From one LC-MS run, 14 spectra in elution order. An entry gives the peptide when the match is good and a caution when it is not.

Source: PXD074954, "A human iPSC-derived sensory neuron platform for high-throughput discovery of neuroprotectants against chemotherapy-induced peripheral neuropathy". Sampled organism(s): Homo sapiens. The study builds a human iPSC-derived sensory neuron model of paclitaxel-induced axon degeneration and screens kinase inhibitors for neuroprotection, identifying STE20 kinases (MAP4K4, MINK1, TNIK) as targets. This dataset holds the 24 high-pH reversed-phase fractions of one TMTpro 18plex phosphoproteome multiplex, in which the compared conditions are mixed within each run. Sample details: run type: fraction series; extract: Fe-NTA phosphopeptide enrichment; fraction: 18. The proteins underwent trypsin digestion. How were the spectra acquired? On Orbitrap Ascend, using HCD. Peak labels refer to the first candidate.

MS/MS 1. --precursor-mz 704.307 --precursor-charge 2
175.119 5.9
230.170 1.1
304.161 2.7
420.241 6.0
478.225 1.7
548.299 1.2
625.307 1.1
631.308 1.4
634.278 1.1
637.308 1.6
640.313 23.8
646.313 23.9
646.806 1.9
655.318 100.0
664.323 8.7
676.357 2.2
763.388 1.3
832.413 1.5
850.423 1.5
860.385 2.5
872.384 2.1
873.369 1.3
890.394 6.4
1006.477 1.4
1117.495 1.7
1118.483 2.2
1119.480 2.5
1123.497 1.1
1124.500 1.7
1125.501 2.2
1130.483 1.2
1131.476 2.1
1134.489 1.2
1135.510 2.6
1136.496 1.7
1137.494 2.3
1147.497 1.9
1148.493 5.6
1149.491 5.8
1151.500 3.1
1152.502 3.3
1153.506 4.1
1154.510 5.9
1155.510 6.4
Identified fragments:
- y1 +R, 175.119
- y2 +E, 304.161
- y4 +SS, 478.225
- b1 +(tmtpro)-D, 420.241
- b2 +Q, 548.299
- b3 +Q, 676.357
- b4 +S, 763.388
- y6-H3PO4, 634.278
- y8-H3PO4, 890.394
- b5-H3PO4, 832.413
- b7-H3PO4, 1006.477
- b8-H3PO4, 1135.510
- precursor-H3PO4++, 655.318
Candidate: (tmtpro)-DQQSS(ph)SSER, low; alternatively (tmtpro)-DQQSSSS(ph)ER, very low; alternatively (tmtpro)-DQQSSS(ph)SER, very low

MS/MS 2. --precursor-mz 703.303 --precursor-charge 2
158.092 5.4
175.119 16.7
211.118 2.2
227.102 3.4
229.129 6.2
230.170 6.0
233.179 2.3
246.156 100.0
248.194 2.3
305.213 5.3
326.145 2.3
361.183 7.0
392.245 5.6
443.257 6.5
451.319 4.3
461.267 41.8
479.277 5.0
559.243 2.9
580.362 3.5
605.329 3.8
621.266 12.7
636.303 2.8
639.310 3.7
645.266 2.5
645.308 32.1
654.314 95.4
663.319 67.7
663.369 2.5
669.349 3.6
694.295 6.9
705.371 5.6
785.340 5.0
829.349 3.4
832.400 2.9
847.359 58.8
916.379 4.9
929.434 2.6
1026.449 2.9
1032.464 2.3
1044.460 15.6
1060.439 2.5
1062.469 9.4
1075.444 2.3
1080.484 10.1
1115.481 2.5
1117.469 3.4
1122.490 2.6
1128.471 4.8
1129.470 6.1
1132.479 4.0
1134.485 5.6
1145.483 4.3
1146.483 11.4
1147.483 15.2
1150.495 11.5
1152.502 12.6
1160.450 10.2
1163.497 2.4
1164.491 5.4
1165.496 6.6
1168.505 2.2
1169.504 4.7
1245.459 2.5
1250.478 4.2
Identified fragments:
- y1 +R, 175.119
- y2 +A, 246.156
- y3 +D, 361.183
- y5 +ME, 621.266
- y7 +PE, 847.359
- b1 +(tmtpro)-S, 392.245
- b2 +S(ph), 559.243
- b4 +PE, 785.340
- b5 +M, 916.379
- b7 +ED, 1160.450
- y1-NH3, 158.092
- y2-NH3, 229.129
- y7-H2O, 829.349
- b2-H3PO4, 461.267
- b7-H3PO4, 1062.469
- precursor-H3PO4++, 654.314
- precursor-H2O++, 694.295
- int(PE), 227.102
- whole tag, 305.213
Candidate: (tmtpro)-SS(ph)PEMEDAR, high
Chemical formula: C47[13C]7H90N13[15N]2O24PS; Explained intensity: 56%

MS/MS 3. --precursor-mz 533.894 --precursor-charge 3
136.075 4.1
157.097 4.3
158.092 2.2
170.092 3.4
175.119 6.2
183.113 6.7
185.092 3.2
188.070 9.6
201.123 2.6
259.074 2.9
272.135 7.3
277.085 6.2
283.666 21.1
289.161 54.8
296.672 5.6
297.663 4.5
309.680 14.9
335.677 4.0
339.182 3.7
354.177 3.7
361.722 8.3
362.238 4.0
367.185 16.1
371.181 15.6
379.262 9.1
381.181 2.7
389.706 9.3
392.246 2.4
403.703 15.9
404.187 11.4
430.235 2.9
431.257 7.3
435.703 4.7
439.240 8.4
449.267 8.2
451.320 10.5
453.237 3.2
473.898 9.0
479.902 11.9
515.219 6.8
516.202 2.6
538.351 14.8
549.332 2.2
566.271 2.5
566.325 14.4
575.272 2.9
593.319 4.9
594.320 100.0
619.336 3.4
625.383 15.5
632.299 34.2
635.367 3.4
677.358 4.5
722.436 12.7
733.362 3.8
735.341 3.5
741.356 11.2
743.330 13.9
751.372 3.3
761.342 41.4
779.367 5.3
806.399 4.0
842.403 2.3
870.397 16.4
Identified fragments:
- y1 +R, 175.119
- y2 +N, 289.161
- y3 +D, 404.187
- y5 +VE, 632.299
- y6 +E, 761.342
- b1 +(tmtpro)-G, 362.238
- y1-NH3, 158.092
- y2-NH3, 272.135
- y4-H2O, 515.219
- y4-NH3, 516.202
- y6-H2O, 743.330
- b2-H3PO4, 431.257
- b3-H3PO4, 594.320
- b4-H3PO4, 741.356
- b5-H3PO4, 870.397
- int(M(ox)E-H2O), 259.074
- int(M(ox)E), 277.085
- immonium Y, 136.075
Candidate: (tmtpro)-GS(ph)YM(ox)EVEDNR, high
Chemical formula: C56[13C]7H100N15[15N]2O27PS; Explained intensity: 50%

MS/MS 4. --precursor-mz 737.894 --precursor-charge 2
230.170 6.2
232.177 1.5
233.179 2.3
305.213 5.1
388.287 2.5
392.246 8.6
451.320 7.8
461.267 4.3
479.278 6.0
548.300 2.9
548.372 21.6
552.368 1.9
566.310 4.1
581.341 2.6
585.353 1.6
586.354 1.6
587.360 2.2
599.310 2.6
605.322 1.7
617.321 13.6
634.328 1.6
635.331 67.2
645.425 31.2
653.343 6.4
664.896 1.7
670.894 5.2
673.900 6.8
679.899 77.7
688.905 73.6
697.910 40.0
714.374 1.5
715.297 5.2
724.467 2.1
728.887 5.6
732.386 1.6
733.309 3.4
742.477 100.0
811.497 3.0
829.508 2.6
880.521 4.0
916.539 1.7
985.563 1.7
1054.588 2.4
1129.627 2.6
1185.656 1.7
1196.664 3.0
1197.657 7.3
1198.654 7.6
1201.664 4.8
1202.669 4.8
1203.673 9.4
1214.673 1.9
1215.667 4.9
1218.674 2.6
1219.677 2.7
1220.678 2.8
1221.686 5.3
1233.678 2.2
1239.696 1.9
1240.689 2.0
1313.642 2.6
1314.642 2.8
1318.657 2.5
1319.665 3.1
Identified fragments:
- y1 +K(tmtpro), 451.320
- y2 +P, 548.372
- y3 +P, 645.425
- y4 +P, 742.477
- b1 +(tmtpro)-S, 392.246
- b2 +S, 479.278
- b3 +S, 566.310
- b4 +S(ph), 733.309
- y4-H2O, 724.467
- y5-H3PO4, 811.497
- y7-H3PO4, 985.563
- b2-H2O, 461.267
- b3-H2O, 548.300
- b4-H3PO4, 635.331
- b4-H2O, 715.297
- b5-H3PO4, 732.386
- precursor-H3PO4++, 688.905
- precursor-H2O++, 728.887
- whole tag, 305.213
Candidate: (tmtpro)-SSSS(ph)PPPK(tmtpro), fairly high; alternatively (tmtpro)-SSS(ph)SPPPK(tmtpro), very low
Chemical formula: C49[13C]14H106N11[15N]4O22P; Explained intensity: 57%

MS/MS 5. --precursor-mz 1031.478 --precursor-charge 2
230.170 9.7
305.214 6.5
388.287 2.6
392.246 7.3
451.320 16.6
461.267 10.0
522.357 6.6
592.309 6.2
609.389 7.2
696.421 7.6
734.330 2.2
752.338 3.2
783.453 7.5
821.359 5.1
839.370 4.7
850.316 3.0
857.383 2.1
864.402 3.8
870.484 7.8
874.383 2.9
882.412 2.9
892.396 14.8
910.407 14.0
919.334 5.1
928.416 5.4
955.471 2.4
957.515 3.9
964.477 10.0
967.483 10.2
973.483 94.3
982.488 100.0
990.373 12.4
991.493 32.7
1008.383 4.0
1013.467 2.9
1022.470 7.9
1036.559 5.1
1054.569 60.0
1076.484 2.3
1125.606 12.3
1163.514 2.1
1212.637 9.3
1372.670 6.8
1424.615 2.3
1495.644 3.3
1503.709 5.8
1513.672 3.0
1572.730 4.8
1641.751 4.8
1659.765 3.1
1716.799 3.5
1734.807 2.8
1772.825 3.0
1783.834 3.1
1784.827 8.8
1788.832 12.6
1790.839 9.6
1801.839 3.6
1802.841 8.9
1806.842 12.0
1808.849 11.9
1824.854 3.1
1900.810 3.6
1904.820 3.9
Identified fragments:
- y1 +K(tmtpro), 451.320
- y2 +A, 522.357
- y3 +S, 609.389
- y4 +S, 696.421
- y5 +S, 783.453
- y6 +S, 870.484
- y7 +S, 957.515
- y8 +P, 1054.569
- y9 +A, 1125.606
- y10 +S, 1212.637
- y11 +C(cam), 1372.670
- y12 +M, 1503.709
- b1 +(tmtpro)-S, 392.246
- b4 +S(ph)MC(cam), 850.316
- b6 +SA, 1008.383
- y8-H2O, 1036.559
- y13-H3PO4, 1572.730
- b2-H3PO4, 461.267
- b3-H3PO4, 592.309
- b4-H3PO4, 752.338
- b5-H3PO4, 839.370
- b5-H2O, 919.334
- b6-H3PO4, 910.407
- b6-H2O, 990.373
- precursor-H3PO4++, 982.488
- precursor-H2O++, 1022.470
- whole tag, 305.214
Candidate: (tmtpro)-SS(ph)MC(cam)SAPSSSSSAK(tmtpro), high
Chemical formula: C67[13C]14H139N18[15N]4O33PS2; Explained intensity: 52%

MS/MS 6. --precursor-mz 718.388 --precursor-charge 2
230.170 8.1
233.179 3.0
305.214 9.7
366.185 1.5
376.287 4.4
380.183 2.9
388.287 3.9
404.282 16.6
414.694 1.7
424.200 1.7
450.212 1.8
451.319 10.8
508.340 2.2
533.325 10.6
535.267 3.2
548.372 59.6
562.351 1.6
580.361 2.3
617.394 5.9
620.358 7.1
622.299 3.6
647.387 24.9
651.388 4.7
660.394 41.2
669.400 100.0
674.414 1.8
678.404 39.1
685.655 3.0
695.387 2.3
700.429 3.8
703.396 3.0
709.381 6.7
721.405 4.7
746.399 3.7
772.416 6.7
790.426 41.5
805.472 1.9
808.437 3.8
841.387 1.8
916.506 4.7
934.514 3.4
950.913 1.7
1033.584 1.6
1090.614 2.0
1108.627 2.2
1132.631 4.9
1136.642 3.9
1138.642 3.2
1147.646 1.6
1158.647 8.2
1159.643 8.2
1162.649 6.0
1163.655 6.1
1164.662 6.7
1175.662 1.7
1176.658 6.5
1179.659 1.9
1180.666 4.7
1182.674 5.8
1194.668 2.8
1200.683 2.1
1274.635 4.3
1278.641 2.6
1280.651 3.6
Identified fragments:
- y1 +K(tmtpro), 451.319
- y2 +P, 548.372
- b1 +(tmtpro)-V, 404.282
- b2 +E, 533.325
- b3 +S, 620.358
- b4 +T, 721.405
- y3-H3PO4, 617.394
- y5-H3PO4, 805.472
- y6-H3PO4, 934.514
- b4-H2O, 703.396
- b5-H3PO4, 790.426
- a1, 376.287
- precursor-H3PO4++, 669.400
- precursor-H2O++, 709.381
- whole tag, 305.214
Candidate: (tmtpro)-VESTS(ph)PK(tmtpro), high
Chemical formula: C47[13C]14H105N10[15N]4O22P; Explained intensity: 51%

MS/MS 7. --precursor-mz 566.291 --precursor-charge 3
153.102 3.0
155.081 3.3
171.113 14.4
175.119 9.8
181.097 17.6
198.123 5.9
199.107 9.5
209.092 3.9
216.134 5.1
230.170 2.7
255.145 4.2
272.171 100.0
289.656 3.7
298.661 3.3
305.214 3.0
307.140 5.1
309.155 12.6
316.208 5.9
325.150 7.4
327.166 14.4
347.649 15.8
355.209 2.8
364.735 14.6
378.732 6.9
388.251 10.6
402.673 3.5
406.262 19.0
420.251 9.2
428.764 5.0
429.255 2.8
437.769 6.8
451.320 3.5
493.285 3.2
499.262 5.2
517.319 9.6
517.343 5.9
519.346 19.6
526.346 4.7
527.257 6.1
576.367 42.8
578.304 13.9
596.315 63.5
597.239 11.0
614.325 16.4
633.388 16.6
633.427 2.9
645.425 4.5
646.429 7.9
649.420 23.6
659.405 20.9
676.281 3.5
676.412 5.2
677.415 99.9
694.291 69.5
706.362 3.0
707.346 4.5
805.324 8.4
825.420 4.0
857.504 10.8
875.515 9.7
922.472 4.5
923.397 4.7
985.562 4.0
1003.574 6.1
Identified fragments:
- y1 +R, 175.119
- y2 +P, 272.171
- y5 +GST(ph), 597.239
- y6 +P, 694.291
- y6++, 347.649
- y8 +TQ, 923.397
- b1 +(tmtpro)-T, 406.262
- b2 +L, 519.346
- b3 +G, 576.367
- b4 +T, 677.415
- b6 +PT, 875.515
- b7 +Q, 1003.574
- y2-NH3, 255.145
- y3-H3PO4, 355.209
- y5-H3PO4, 499.262
- y6-H3PO4, 596.315
- y6-H2O, 676.281
- y6-H3PO4++, 298.661
- y7-NH3, 805.324
- y7-H2O++, 402.673
- y8-H3PO4, 825.420
- y9-H3PO4, 922.472
- b4-H2O, 659.405
- b6-H2O, 857.504
- b7-H2O, 985.562
- a4, 649.420
- int(PG), 155.081
- int(LG), 171.113
- int(TP-H2O), 181.097
- int(TP), 199.107
- int(PTQ-H2O), 309.155
- int(PTQ), 327.166
- whole tag, 305.214
Candidate: (tmtpro)-TLGTPTQPGST(ph)PR, fairly high; alternatively (tmtpro)-TLGTPTQPGS(ph)TPR, very low
Chemical formula: C63[13C]7H119N18[15N]2O26P; Explained intensity: 76%

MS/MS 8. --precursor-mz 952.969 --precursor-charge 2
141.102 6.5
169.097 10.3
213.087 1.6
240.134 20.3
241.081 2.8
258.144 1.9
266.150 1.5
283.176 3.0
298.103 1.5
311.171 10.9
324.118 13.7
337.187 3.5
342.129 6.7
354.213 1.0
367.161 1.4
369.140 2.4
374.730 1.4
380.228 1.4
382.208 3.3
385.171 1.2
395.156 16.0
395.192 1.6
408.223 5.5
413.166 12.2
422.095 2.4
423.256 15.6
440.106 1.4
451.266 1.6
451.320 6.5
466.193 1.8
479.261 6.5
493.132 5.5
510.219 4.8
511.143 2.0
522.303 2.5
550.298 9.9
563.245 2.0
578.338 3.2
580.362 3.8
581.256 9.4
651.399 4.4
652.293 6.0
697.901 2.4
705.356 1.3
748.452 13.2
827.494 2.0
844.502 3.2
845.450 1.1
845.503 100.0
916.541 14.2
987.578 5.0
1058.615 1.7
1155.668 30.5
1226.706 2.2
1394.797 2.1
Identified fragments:
- y1 +K(tmtpro), 451.320
- y2 +E, 580.362
- y3 +A, 651.399
- y4 +P, 748.452
- y5 +P, 845.503
- y6 +A, 916.541
- y7 +A, 987.578
- y8 +A, 1058.615
- y9 +P, 1155.668
- y9++, 578.338
- y10 +A, 1226.706
- y12 +PA, 1394.797
- y12++, 697.901
- b3 +(ac)-S(ph)ET, 440.106
- b4 +A, 511.143
- y5-H2O, 827.494
- b2-H3PO4, 241.081
- b3-H3PO4, 342.129
- b3-H2O, 422.095
- b4-H3PO4, 413.166
- b4-H2O, 493.132
- b5-H3PO4, 510.219
- b6-H3PO4, 581.256
- b7-H3PO4, 652.293
- int(AP-CO), 141.102
- int(AP), 169.097
- int(APA), 240.134
- int(APP), 266.150
- int(APAA), 311.171
- int(PAAP), 337.187
- int(PPAE), 395.192
- int(PAAPA), 408.223
- int(PAAPAA), 479.261
Candidate: (ac)-S(ph)ETAPAAPAAAPPAEK(tmtpro), fairly high; alternatively (ac)-SET(ph)APAAPAAAPPAEK(tmtpro), very low
Chemical formula: C74[13C]7H131N18[15N]2O30P; Explained intensity: 78%

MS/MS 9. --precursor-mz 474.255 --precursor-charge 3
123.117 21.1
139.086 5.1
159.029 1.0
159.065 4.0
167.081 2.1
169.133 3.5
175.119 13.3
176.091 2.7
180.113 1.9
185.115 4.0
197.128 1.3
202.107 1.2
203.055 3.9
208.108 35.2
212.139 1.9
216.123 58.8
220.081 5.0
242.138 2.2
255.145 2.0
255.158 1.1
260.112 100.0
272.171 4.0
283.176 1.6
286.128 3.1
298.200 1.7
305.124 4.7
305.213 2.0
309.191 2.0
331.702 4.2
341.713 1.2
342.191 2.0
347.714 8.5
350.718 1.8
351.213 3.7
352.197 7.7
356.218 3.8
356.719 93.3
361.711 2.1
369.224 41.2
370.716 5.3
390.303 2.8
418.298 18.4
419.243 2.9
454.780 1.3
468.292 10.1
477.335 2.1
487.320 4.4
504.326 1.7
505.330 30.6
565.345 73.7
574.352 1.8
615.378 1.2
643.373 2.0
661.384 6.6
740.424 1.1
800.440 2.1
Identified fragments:
- y1 +R, 175.119
- y2 +P, 272.171
- y3 +P, 369.224
- y3++, 185.115
- y4 +V, 468.292
- y5 +P, 565.345
- y5++, 283.176
- y6++ +P, 331.702
- b1 +(tmtpro)-L, 418.298
- b2 +S, 505.330
- y2-NH3, 255.145
- y3-H2O, 351.213
- y3-NH3, 352.197
- b2-H2O, 487.320
- b3-H2O, 574.352
- b4-H3PO4, 661.384
- a1, 390.303
- a2, 477.335
- whole tag, 305.213
Candidate: (tmtpro)-LSSS(ph)PPVPPR, medium; alternatively (tmtpro)-LSS(ph)SPPVPPR, very low

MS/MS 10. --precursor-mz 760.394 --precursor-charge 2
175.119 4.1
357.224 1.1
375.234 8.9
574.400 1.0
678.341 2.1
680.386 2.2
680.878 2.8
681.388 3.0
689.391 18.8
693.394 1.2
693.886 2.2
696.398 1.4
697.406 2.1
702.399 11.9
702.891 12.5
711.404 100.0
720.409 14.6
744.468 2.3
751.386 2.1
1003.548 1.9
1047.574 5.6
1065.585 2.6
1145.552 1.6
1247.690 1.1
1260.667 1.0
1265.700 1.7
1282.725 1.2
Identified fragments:
- y1 +R, 175.119
- y3 +LS, 375.234
- y6 +TSD, 678.341
- b2 +(tmtpro)-LR, 574.400
- b7, 1145.552
- y3-H2O, 357.224
- b4-H3PO4, 744.468
- b7-H3PO4, 1047.574
- b9-H3PO4, 1247.690
- precursor-H3PO4++, 711.404
- precursor-H2O++, 751.386
Candidate: (tmtpro)-LRTS(ph)TSDLSR, medium; alternatively (tmtpro)-LRT(ph)STSDLSR, very low

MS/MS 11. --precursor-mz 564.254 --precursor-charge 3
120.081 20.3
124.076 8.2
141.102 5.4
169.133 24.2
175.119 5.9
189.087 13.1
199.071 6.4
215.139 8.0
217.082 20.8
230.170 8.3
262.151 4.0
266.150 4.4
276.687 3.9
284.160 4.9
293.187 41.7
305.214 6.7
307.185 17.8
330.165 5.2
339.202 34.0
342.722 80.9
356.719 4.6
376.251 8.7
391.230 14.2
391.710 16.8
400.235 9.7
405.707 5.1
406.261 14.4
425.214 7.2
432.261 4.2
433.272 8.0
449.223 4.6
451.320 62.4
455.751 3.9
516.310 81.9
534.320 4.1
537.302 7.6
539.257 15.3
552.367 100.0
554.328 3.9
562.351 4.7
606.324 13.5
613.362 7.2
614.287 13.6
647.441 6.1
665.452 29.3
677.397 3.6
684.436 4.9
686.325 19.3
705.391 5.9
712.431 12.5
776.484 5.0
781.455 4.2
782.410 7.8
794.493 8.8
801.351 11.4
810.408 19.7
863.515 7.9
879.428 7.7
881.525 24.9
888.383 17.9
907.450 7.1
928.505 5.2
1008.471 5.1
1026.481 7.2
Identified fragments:
- y1 +R, 175.119
- y2 +S, 262.151
- y3 +Y, 425.214
- y4 +N, 539.257
- y5 +F, 686.325
- y6 +D, 801.351
- y7 +S, 888.383
- b1 +(tmtpro)-T, 406.261
- b2 +M, 537.302
- b3-H3PO4, 606.324
- b4-H3PO4, 705.391
- b6-H3PO4, 907.450
- immonium F, 120.081
- whole tag, 305.214
Candidate: (tmtpro)-TMS(ph)VSDFNYSR, high
Chemical formula: C63[13C]7H109N16[15N]2O26PS; Explained intensity: 16%

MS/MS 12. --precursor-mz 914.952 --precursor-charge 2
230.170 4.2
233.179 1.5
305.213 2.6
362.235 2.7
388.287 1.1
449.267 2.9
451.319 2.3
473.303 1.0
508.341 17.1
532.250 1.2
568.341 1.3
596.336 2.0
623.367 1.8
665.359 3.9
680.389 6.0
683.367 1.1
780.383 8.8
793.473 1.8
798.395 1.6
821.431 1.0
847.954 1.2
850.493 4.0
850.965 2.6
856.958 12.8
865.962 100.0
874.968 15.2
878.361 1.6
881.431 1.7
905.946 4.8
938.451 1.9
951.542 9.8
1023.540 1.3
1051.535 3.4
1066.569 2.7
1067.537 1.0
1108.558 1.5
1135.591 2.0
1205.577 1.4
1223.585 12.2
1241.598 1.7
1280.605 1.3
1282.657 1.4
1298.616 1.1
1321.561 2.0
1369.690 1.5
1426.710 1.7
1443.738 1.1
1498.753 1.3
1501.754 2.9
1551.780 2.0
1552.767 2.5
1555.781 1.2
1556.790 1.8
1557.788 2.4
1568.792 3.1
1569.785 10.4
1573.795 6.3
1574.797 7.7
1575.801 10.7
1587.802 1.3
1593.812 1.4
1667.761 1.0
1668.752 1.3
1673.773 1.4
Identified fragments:
- y1 +K(tmtpro), 451.319
- y2 +G, 508.341
- y3 +D, 623.367
- y4 +G, 680.389
- y5 +L, 793.473
- y6 +G, 850.493
- y7 +T, 951.542
- y8 +D, 1066.569
- b1 +(tmtpro)-G, 362.235
- b2 +S, 449.267
- b3 +F, 596.336
- b5 +S(ph)D, 878.361
- b10, 1321.561
- y9-H3PO4, 1135.591
- y10-H3PO4, 1282.657
- y11-H3PO4, 1369.690
- b4-H3PO4, 665.359
- b5-H3PO4, 780.383
- b6-H3PO4, 881.431
- b7-H3PO4, 938.451
- b8-H3PO4, 1051.535
- b9-H3PO4, 1108.558
- b10-H3PO4, 1223.585
- b11-H3PO4, 1280.605
- a3, 568.341
- precursor-H3PO4++, 865.962
- precursor-H2O++, 905.946
- whole tag, 305.213
Candidate: (tmtpro)-GSFS(ph)DTGLGDGK(tmtpro), high
Chemical formula: C63[13C]14H124N15[15N]4O29P; Explained intensity: 65%

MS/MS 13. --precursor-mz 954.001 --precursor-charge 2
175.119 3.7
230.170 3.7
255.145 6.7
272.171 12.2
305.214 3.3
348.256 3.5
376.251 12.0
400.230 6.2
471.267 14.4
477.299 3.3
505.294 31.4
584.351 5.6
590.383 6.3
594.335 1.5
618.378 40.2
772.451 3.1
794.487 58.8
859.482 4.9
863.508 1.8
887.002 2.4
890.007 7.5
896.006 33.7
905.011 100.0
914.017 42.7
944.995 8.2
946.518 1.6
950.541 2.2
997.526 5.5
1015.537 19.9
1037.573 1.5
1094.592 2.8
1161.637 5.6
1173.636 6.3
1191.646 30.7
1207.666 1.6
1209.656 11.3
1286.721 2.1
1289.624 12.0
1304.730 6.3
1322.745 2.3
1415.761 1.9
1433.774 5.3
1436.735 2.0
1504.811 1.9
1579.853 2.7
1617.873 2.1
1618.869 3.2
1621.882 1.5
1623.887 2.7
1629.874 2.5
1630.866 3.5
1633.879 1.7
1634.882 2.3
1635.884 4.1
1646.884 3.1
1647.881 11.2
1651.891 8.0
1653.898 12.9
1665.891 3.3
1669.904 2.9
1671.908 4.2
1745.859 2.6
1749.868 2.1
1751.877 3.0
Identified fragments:
- y1 +R, 175.119
- y2 +P, 272.171
- y3 +Q, 400.230
- y4 +A, 471.267
- y5 +L, 584.351
- y7 +PL, 794.487
- y12, 1289.624
- b1 +(tmtpro)-A, 376.251
- b2 +E, 505.294
- b3 +L, 618.378
- b5 +PG, 772.451
- b6 +S, 859.482
- b7 +S, 946.518
- b11, 1436.735
- y2-NH3, 255.145
- y8-H3PO4, 863.508
- y9-H3PO4, 950.541
- y10-H3PO4, 1037.573
- y11-H3PO4, 1094.592
- y12-H3PO4, 1191.646
- y13-H3PO4, 1304.730
- y14-H3PO4, 1433.774
- b8-H3PO4, 1015.537
- a1, 348.256
- a2, 477.299
- a3, 590.383
- precursor-H3PO4++, 905.011
- precursor-H2O++, 944.995
- whole tag, 305.214
Candidate: (tmtpro)-AELPGSSS(ph)PLLAQPR, high
Chemical formula: C74[13C]7H137N20[15N]2O28P; Explained intensity: 66%

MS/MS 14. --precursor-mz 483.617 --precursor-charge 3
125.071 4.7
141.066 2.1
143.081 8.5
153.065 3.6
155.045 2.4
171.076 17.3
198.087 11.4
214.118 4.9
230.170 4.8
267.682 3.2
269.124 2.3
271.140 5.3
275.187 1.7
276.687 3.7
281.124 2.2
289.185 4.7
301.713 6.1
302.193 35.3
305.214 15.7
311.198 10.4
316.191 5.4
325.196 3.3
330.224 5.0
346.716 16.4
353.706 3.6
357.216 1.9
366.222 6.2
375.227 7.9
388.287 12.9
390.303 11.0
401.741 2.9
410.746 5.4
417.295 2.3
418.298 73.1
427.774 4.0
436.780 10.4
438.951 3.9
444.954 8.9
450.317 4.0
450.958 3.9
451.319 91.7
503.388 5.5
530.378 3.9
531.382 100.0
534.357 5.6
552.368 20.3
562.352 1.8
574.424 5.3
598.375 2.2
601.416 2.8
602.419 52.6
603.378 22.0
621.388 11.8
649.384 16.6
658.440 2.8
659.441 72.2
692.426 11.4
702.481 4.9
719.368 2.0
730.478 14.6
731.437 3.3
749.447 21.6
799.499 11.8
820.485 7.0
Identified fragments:
- y1 +K(tmtpro), 451.319
- y2 +T, 552.368
- y2++, 276.687
- y3 +S(ph), 719.368
- b1 +(tmtpro)-L, 418.298
- b2 +L, 531.382
- b3 +A, 602.419
- b4 +G, 659.441
- b5 +A, 730.478
- y2-H2O, 534.357
- y2-H2O++, 267.682
- y3-H3PO4, 621.388
- y3-H3PO4++, 311.198
- y4-H3PO4, 692.426
- y4-H3PO4++, 346.716
- y5-H3PO4, 749.447
- y5-H3PO4++, 375.227
- y6-H3PO4, 820.485
- y6-H3PO4++, 410.746
- b6-H3PO4, 799.499
- a1, 390.303
- a2, 503.388
- a3, 574.424
- a5, 702.481
- precursor-H3PO4+++, 450.958
- whole tag, 305.214
Candidate: (tmtpro)-LLAGAS(ph)TK(tmtpro), fairly high
Chemical formula: C49[13C]14H112N11[15N]4O20P; Explained intensity: 70%